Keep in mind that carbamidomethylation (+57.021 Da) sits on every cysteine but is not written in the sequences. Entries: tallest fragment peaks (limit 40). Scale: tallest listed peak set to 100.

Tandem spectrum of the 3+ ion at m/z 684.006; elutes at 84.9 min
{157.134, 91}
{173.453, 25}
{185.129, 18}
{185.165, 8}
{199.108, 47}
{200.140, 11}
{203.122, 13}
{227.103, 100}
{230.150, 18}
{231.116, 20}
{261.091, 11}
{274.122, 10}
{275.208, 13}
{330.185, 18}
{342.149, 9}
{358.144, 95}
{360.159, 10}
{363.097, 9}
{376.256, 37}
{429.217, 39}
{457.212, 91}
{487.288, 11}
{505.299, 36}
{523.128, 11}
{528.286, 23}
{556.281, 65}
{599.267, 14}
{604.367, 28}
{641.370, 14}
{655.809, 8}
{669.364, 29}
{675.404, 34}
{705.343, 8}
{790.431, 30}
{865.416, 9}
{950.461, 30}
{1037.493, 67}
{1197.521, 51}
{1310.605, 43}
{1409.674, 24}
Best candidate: AIPEMVVLCSCDAVETKK
Conf.: 99%
Close rivals: none in contention
PTMs: only the fixed ones | Elemental formula: C86H148N22O29S3 | Matched intensity: 90% | Bond coverage: 12 of 17 | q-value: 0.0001 | Species: Fusobacterium nucleatum | Observed mass: 2048.996 Da | Stretches of unproven order: A1-I2, P3-V6
Explained peaks:
m/z 275.208: y2
m/z 376.256: y3
m/z 505.299: y4
m/z 604.367: y5
m/z 675.404: y6
m/z 790.431: y7
m/z 950.461: y8
m/z 1037.493: y9
m/z 1197.521: y10
m/z 599.267: y10++
m/z 1310.605: y11
m/z 655.809: y11++
m/z 1409.674: y12
m/z 705.343: y12++
m/z 185.129: b2
m/z 487.288: y4-H2O
m/z 157.134: a2
m/z 199.108: internal PE-CO
m/z 203.122: internal MV-CO
m/z 227.103: internal PE
m/z 230.150: internal TK
m/z 231.116: internal MV
m/z 261.091: internal EM
m/z 274.122: internal LC
m/z 330.185: internal MVV
m/z 342.149: internal EMV-H2O
m/z 358.144: internal PEM
m/z 360.159: internal EMV
m/z 363.097: internal SCD
m/z 457.212: internal PEMV
m/z 523.128: internal CSCD
m/z 556.281: internal PEMVV
m/z 669.364: internal PEMVVL

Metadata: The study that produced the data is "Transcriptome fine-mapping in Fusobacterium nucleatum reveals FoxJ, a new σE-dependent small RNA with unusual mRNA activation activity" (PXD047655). Source species: Fusobacterium nucleatum subsp. nucleatum ATCC 23726. The sample: strain: ATCC 23726; material: cells; genome: NZ_CP028109.1. The digestion used trypsin. Mass spectrometer Orbitrap Fusion, fragmentation HCD.